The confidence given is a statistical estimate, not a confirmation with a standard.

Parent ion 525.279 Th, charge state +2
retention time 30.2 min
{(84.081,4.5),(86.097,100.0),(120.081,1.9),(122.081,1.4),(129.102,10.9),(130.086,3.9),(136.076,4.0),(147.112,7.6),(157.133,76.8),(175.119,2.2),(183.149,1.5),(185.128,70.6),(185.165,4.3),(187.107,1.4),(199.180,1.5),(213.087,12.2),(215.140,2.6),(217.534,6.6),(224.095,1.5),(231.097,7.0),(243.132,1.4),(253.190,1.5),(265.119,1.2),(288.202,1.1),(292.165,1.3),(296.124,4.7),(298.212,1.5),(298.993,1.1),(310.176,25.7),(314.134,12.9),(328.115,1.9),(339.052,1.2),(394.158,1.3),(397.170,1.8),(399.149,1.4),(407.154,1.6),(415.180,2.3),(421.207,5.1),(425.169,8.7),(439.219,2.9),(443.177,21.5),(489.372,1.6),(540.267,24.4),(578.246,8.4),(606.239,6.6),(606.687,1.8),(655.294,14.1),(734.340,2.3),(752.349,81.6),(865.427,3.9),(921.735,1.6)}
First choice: ALLPDTEYK (prob. 99%)
Modifications: none
Chemical formula: C48H76N10O16
Share of listed intensity explained: 89%
Bonds covered: 7 of 8
Protein's organism: Mus musculus
Assignments:
84.081	immonium K-NH3
86.097	immonium L/I
129.102	y1-H2O
130.086	y1-NH3
136.076	immonium Y
147.112	y1
157.133	a2
185.128	b2
213.087	PD internal
231.097	TE internal
292.165	y2-H2O
296.124	PDT-H2O internal
298.212	b3
310.176	y2
314.134	PDT internal
394.158	TEY internal
421.207	y3-H2O
439.219	y3
443.177	PDTE internal
540.267	y4
606.239	PDTEY internal
655.294	y5
734.340	y6-H2O
752.349	y6
865.427	y7

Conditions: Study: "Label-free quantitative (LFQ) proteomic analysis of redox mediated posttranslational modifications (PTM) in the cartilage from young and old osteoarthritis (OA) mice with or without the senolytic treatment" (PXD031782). Sample organism: Mus musculus. Recorded for this sample: strain: C57BL/6; material: knee joint cartilage; health: osteoarthritis (anterior cruciate ligament transection). The sample was digested using trypsin. The spectra were recorded on Q Exactive HF.